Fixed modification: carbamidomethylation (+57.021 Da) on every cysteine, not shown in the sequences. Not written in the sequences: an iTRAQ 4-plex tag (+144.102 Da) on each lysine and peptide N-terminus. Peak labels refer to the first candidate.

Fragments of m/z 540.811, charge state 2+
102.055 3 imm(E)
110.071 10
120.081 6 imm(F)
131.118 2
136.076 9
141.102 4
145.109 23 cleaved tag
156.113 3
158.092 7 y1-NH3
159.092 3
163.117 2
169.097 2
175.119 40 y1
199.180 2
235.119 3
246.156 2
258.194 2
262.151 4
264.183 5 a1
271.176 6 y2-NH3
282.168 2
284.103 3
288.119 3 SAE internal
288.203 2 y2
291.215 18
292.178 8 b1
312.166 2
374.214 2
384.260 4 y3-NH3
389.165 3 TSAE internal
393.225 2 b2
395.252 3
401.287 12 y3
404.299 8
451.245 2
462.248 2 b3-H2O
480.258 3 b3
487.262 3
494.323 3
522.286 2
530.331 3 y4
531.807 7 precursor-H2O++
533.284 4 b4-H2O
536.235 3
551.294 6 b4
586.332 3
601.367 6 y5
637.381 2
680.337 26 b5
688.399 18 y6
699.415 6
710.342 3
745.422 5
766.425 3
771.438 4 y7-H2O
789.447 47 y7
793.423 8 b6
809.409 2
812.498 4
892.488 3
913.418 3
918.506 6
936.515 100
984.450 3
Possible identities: {"FTSAELLR": "99%"}
Chemical formula: C46[13C]3H81N12[15N]O14 | Calculated mass: 1079.6097 Da | Bond coverage: 7 of 7 | Protein match: ATP-binding cassette sub-family C member 12 (Abcc12, Q80WJ6) | Residues: 1091-1098 | Protein's organism: Mus musculus | Observed mass: 1079.607 Da | Residues whose order the peaks leave open: none

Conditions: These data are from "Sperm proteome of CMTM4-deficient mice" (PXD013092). organism=Mus musculus. Sample details: material: sperm; itraq mix: Cmtm4 knockout and wild type. Peptides were produced with trypsin as the protease. Measurements were performed with Q Exactive as the instrument.